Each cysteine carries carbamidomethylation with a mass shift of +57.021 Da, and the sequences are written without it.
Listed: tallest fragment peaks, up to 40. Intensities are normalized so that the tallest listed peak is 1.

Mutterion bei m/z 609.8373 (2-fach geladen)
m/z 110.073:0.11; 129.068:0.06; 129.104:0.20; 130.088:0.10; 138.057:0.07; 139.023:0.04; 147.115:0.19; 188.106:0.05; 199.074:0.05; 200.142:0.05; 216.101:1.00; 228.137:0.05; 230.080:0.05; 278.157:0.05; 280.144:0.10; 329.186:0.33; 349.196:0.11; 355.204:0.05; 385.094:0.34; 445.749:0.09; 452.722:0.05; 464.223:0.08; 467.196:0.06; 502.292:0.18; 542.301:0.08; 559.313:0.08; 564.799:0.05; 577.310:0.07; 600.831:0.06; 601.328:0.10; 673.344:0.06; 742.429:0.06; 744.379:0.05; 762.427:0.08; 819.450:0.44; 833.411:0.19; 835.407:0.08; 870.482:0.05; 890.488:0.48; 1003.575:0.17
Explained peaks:
int AG: 129.07
y(1)-H2O: 129.10
y(1)-NH3: 130.09
y(1): 147.12
a(2): 188.11
b(2)-NH3: 199.07
int NL-CO: 200.14
b(2): 216.10
int NL: 228.14
y(2): 278.16
b(3): 329.19
y(3): 349.20
y(9) 2+: 445.75
y(4): 464.22
y(10) 2+: 502.29
y(11) 2+: 559.31
y(5): 577.31
prec-H2O 2+: 600.83
prec-NH3 2+: 601.33
y(7): 762.43
y(8): 819.45
b(9): 870.48
y(9): 890.49
y(10): 1003.58
Top candidate: TNLAGGKIDAMK
Chance of being right: 99%
Modified residues: none
Monoisotopic mass: 1217.6438 Da
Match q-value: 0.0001
Neutral mass: 1217.660 Da
Residues the ladder does not order: G6-K7

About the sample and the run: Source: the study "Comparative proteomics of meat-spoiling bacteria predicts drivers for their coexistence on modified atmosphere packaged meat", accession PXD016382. The sample was digested using trypsin. Spectra from Q Exactive HF-X, fragmentation method HCD.